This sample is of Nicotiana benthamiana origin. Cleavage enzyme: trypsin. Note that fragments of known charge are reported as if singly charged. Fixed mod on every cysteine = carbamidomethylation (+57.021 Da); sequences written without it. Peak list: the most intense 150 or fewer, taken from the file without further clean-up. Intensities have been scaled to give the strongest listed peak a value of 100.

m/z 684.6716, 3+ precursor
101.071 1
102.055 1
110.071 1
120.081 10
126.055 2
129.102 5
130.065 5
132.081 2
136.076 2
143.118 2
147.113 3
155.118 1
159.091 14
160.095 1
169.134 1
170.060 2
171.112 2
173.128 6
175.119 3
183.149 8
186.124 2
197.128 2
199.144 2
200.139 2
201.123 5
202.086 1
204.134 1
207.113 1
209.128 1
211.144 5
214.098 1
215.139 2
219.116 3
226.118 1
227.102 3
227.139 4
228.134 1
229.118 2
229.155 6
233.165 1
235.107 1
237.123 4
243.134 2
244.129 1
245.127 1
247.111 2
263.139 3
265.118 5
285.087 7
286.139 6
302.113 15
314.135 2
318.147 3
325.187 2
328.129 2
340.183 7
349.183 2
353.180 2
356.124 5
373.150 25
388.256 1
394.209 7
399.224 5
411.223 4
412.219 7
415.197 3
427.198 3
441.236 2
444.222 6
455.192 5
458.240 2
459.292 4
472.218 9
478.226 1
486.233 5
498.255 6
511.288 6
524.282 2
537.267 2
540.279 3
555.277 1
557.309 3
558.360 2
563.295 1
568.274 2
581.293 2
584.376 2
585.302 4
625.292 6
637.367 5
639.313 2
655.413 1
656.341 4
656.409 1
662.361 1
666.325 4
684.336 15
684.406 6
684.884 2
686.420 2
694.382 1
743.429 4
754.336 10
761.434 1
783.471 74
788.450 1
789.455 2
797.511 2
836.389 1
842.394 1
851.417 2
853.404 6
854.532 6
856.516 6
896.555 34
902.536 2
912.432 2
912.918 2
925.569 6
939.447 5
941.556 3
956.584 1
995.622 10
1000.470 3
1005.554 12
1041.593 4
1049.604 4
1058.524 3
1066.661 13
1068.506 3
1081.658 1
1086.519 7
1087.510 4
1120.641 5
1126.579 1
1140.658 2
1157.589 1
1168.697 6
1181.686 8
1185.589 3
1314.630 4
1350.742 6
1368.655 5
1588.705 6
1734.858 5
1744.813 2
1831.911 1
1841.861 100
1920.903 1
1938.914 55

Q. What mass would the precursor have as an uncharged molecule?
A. M = (m/z − 1.00728) × 3 = 2050.993 Da.

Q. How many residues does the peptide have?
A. Number of residues: 17.

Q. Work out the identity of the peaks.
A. 102.06 is imm E | 120.08 is imm F | 175.12 is y1+ | 183.15 is a2+ | 211.14 is b2+ | 245.13 is y2-NH3+ | 349.18 is y3+ | 478.23 is y4+ | 625.29 is y5+ | 754.34 is y6+ | 853.40 is y7+ | 912.43 is y15-H2O++ | 912.92 is y15-NH3++ | 939.45 is b16++ | 1000.47 is y8+ | 1588.71 is y13+ | 1744.81 is y14+ | 1841.86 is y15+ | 1920.90 is y16-H2O+ | 1938.91 is y16+

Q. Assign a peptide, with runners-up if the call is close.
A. IPPRPPCFSFVEFESSR
Probability: 0.99

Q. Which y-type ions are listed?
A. y1, y3, y4, y5, y6, y7, y8, y13, y14, y15 and y16.

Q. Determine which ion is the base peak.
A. Peak m/z 1841.861 -> y15+: the last 15 residues (PRPPCFSFVEFESSR), charge 1+.

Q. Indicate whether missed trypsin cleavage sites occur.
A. None.